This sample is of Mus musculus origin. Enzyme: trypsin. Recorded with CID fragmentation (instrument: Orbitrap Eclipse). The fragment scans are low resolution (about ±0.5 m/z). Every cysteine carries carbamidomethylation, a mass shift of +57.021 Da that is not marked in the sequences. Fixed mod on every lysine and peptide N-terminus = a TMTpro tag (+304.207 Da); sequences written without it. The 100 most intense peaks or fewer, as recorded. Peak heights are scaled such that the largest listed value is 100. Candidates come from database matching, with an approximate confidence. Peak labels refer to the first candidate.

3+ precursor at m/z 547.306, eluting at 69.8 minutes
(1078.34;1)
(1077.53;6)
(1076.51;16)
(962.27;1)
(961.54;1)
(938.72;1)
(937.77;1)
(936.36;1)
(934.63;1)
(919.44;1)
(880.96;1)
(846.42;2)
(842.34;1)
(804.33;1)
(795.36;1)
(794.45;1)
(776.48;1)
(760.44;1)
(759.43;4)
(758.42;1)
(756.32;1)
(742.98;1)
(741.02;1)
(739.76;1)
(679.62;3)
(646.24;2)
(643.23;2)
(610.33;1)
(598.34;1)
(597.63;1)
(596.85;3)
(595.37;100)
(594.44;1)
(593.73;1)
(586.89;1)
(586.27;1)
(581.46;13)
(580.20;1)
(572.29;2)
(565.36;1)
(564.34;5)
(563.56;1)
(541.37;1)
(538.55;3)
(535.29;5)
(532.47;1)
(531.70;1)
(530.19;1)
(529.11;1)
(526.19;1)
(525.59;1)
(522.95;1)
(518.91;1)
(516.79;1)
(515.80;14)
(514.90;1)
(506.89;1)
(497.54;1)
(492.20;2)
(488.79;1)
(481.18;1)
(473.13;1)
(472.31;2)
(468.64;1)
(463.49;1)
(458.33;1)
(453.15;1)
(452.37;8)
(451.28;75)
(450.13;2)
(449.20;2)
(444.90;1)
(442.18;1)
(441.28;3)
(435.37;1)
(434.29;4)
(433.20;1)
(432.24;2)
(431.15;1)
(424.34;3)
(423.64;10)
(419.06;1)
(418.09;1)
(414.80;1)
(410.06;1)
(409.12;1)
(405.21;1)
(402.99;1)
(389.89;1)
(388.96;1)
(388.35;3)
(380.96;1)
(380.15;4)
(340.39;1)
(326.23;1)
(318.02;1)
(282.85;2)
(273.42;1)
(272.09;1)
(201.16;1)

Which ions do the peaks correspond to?
y2++ = 282.85, b4++ = 380.15, b5++ = 423.64, y5++ = 441.28, y1 = 451.28, y1 isotope = 452.37, b6-H2O++ = 472.31, y2 = 564.34, y2 isotope = 565.36, b8++ = 595.37, b3 = 646.24, y3 = 679.62, b4 = 759.43, b4 isotope = 760.44, b7 = 1076.51, b7 isotope = 1077.53

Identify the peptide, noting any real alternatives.
EPDLSS[Formyl]DIK
Confidence in the match: 90%

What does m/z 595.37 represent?
Ion b8++ is the peak at m/z 595.37: the first 8 residues (EPDLSSDI), charge 2+.

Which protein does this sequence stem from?
Major urinary protein 11 (Mup11, P04938), residues 142 to 150 (shared; other genes: 18).